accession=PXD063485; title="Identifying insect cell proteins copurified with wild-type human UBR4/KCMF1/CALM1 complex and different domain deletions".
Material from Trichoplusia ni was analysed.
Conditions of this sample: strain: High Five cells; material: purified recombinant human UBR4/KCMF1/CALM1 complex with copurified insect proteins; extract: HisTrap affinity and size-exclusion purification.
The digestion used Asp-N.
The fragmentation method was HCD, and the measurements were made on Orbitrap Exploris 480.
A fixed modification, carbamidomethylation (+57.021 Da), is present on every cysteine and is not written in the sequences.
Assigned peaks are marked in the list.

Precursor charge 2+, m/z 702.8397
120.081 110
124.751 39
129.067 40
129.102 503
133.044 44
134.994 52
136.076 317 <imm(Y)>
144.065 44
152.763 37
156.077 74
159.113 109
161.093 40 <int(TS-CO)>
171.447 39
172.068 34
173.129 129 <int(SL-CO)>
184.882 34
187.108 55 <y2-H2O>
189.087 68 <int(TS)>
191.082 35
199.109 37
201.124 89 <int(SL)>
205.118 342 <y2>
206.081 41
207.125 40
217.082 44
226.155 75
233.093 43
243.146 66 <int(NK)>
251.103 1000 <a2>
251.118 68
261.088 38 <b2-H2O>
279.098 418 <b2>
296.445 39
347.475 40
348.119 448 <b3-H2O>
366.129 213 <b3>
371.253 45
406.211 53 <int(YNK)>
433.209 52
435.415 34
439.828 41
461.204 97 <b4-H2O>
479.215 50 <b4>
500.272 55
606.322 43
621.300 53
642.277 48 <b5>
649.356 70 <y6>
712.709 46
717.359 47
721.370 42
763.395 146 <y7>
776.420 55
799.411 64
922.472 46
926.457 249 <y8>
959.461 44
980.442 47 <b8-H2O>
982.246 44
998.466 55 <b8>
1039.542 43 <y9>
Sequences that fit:
1. DYSLYNKNTTSV | very strong
Monoisotopic mass: 1403.6569 Da
Precursor error: +5.7 ppm
Share of listed intensity explained: 64%
Bonds covered: 7 of 11
Neutral mass: 1403.665 Da